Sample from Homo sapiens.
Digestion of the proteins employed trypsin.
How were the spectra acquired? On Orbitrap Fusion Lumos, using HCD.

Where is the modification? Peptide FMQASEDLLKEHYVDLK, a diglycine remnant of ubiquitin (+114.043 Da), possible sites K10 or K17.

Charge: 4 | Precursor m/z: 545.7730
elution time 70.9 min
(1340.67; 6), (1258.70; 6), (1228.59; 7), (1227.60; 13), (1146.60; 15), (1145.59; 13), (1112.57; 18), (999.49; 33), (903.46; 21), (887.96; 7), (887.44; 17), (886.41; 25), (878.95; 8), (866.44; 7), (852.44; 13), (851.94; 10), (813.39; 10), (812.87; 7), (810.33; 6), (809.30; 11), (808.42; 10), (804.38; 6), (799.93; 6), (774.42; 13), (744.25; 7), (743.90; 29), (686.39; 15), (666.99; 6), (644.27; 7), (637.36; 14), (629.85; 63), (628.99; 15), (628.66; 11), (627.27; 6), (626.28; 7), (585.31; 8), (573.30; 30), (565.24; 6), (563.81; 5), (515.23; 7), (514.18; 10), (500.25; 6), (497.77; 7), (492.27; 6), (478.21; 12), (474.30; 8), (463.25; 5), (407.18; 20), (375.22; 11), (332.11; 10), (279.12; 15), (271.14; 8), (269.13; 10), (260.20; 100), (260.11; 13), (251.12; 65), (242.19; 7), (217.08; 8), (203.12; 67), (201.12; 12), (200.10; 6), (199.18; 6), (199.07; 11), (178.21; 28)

The modification is on K10: FMQASEDLLK(gg)EHYVDLK. The signal assigned to y2+ at 260.20, y5+ at 637.36 and y7+ at 903.46 is compatible with K10 and not with K17.

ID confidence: very strong, 99%
Peaks accounted for:
m/z 260.20: y2+
m/z 251.12: a2+
m/z 629.85: y9++
m/z 573.30: y8++
m/z 743.90: y11++
m/z 903.46: y7+
m/z 407.18: b3+
m/z 1146.60: y8+ 13C
m/z 686.39: y10++
m/z 279.12: b2+
m/z 637.36: y5+
m/z 852.44: y13++ 13C
m/z 1145.59: y8+
m/z 260.11: internal-MQ
m/z 774.42: y6+
m/z 478.21: b4+
m/z 375.22: y3+
m/z 199.07: internal-SE-H2O
m/z 332.11: internal-SED
m/z 851.94: y13++
m/z 808.42: y12++
m/z 474.30: y4+
m/z 217.08: internal-SE
m/z 878.95: y14-NH3++
m/z 515.23: internal-HYVD
m/z 242.19: y2-H2O+
m/z 565.24: b5+
m/z 200.10: internal-QA